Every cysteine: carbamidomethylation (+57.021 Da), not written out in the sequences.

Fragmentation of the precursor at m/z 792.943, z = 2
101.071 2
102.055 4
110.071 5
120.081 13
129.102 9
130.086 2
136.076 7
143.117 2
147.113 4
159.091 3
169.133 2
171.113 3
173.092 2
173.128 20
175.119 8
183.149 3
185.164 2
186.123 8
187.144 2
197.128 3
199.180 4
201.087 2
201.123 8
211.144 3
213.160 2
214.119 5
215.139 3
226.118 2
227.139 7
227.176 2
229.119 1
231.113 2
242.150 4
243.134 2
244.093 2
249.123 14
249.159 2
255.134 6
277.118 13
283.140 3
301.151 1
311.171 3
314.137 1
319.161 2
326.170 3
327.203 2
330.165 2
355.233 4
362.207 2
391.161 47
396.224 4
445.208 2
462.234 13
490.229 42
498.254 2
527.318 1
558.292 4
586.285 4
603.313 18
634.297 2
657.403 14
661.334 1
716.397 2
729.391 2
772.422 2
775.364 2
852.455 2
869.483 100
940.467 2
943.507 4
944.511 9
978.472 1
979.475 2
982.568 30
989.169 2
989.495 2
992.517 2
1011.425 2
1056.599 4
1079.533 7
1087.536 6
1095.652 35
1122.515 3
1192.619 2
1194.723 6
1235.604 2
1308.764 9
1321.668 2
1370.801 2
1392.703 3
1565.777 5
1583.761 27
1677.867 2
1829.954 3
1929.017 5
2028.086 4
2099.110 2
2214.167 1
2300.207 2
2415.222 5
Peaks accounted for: {"175.119": "y1 +R", "657.403": "y6", "869.483": "y8 +PD", "982.568": "y9 +I", "1095.652": "y10 +L", "1194.723": "y11 +V", "1308.764": "y12 +N", "277.118": "b2 +[+26.0157]-SY", "391.161": "b3 +N", "490.229": "b4 +V", "603.313": "b5 +L", "716.397": "b6 +I", "852.455": "y8-NH3", "586.285": "b5-NH3", "249.123": "a2", "462.234": "a4", "143.117": "int GI-CO", "171.113": "int GI", "183.149": "int IP-CO", "185.164": "int VL-CO", "186.123": "int NV-CO", "199.180": "int LI-CO", "211.144": "int IP", "213.160": "int VL", "214.119": "int NV", "227.176": "int LI", "242.150": "int GIA", "244.093": "int DQ", "326.170": "int IPD", "327.203": "int NVL", "355.233": "int GIAL", "101.071": "imm(Q)", "136.076": "imm(Y)"}
Suggested sequence: [+26.0157]-SYNVLIPDQGIALR, high, 90%
Intensity explained: 62%; Residues the ladder does not order: S1-Y2, P7-D8, Q9-L13

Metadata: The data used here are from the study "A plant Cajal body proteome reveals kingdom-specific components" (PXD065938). Taxonomy: Nicotiana benthamiana. The study isolates plant Cajal bodies from Nicotiana benthamiana leaves by fluorescence-activated nuclei and particle sorting of coilin-GFP-labelled particles and profiles them by label-free proteomics against nuclear input and negative-control samples. TurboID proximity labelling with Cajal body proteins as baits, against free TurboID, complements the isolated proteome. The deposited runs are search-engine peak list partitions, each pooling spectra from all samples of one experiment. Recorded for this sample: material: leaf nuclear fractions and isolated Cajal bodies; extract: fluorescence-activated sorted nuclei and particles, crosslink reversed; method: label-free, Orbitrap Exploris 480, top20 HCD; pooled peak list. The sample was digested using trypsin. The software merged each recognised isotope cluster into one peak at charge 1.